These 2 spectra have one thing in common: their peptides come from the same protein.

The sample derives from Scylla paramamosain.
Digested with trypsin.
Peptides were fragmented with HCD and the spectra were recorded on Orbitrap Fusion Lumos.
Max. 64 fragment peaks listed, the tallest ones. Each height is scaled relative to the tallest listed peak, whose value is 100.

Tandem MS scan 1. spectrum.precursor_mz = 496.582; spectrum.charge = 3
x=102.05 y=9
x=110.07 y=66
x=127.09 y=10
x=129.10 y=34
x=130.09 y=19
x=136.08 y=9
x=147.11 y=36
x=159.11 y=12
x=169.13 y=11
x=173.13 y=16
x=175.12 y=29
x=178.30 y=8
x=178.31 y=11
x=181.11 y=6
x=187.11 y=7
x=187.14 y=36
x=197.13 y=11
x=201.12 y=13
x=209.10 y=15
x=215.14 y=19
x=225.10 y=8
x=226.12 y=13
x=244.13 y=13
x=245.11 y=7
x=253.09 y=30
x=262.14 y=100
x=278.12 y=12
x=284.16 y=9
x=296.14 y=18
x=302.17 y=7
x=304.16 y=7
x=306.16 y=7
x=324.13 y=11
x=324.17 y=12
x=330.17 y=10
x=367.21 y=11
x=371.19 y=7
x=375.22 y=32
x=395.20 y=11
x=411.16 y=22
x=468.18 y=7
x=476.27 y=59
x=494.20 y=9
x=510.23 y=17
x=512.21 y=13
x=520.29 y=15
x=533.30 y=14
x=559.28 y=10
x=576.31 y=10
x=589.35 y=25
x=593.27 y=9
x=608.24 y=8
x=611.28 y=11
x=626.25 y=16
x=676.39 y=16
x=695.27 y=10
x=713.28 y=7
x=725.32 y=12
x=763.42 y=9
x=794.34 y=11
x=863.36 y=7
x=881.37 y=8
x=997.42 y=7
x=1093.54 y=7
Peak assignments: 147.11 -> y1 +K, 262.14 -> y2 +D, 375.22 -> y3 +I, 476.27 -> y4 +T, 589.35 -> y5 +L, 676.39 -> y6 +S, 763.42 -> y7 +S, 1093.54 -> y10 +DTN, 187.11 -> b2 +VS, 395.20 -> b4 +AH, 510.23 -> b5 +D, 611.28 -> b6 +T, 725.32 -> b7 +N, 129.10 -> y1-H2O, 130.09 -> y1-NH3, 244.13 -> y2-H2O, 245.11 -> y2-NH3, 593.27 -> b6-H2O, 794.34 -> b8-H2O, 881.37 -> b9-H2O, 159.11 -> a2, 367.21 -> a4, 173.13 -> internal SL-CO, 181.11 -> internal AH-CO, 187.14 -> internal LT-CO, 197.13 -> internal LT-H2O, 201.12 -> internal SL, 209.10 -> internal AH, 215.14 -> internal LT, 225.10 -> internal HD-CO, 253.09 -> internal HD, 278.12 -> internal SAH-H2O, 284.16 -> internal SLT-H2O, 296.14 -> internal SAH, 302.17 -> internal SLT, 324.13 -> internal AHD, 330.17 -> internal TID, 411.16 -> internal SAHD, 468.18 -> internal HDTN, 110.07 -> immonium H
Proposed peptides: {"VSAHDTNSSLTIDK": 0.98}

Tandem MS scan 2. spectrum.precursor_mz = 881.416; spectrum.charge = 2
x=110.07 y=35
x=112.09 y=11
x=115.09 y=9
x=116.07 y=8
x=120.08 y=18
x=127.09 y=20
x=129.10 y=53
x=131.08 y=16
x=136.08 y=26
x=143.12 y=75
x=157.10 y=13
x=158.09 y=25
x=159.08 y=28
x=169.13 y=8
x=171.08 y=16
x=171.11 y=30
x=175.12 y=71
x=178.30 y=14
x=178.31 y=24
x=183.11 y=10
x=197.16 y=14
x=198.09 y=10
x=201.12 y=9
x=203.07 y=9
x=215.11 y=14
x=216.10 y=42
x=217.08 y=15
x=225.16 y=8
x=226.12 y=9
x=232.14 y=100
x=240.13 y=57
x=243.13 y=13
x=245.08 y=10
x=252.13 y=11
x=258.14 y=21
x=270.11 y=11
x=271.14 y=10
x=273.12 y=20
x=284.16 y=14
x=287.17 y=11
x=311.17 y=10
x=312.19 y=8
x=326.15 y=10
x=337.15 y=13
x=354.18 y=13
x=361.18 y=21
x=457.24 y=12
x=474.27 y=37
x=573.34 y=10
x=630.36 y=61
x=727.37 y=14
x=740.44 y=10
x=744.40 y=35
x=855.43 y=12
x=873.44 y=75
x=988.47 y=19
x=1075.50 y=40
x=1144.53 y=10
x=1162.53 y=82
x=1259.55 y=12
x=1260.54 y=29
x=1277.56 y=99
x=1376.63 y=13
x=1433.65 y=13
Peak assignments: 175.12 -> y1 +R, 232.14 -> y2 +G, 361.18 -> y3 +E, 474.27 -> y4 +L, 573.34 -> y5 +V, 630.36 -> y6 +G, 744.40 -> y7 +N, 873.44 -> y8 +E, 988.47 -> y9 +D, 1075.50 -> y10 +S, 1162.53 -> y11 +S, 1277.56 -> y12 +N(deam), 1376.63 -> y13 +V, 1433.65 -> y14 +G, 171.11 -> b2 +GI, 258.14 -> b3 +S, 158.09 -> y1-NH3, 215.11 -> y2-NH3, 457.24 -> y4-NH3, 727.37 -> y7-NH3, 855.43 -> y8-H2O, 1144.53 -> y11-H2O, 1259.55 -> y12-H2O, 1260.54 -> y12-NH3, 240.13 -> b3-H2O, 311.17 -> b4-H2O, 143.12 -> a2, 129.10 -> internal GV-CO, 131.08 -> internal SA-CO, 157.10 -> internal GV, 159.08 -> internal SA, 183.11 -> internal IS-H2O, 198.09 -> internal SAG-H2O, 201.12 -> internal IS, 203.07 -> internal N(deam)S, 216.10 -> internal SAG, 217.08 -> internal DE-CO, 243.13 -> internal LE, 245.08 -> internal DE, 271.14 -> internal NGV, 112.09 -> immonium R-NH3
Proposed peptides: {"GISAGVN(deam)SSDENGVLEGR": 0.99}

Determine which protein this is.
protein-glutamine gamma-glutamyltransferase (O3P69_015979, A0AAW0T978).

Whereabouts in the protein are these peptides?
GISAGVNSSDENGVLEGR (268-285), VSAHDTNSSLTIDK (347-360).

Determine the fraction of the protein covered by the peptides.
32 out of 751 residues (4%).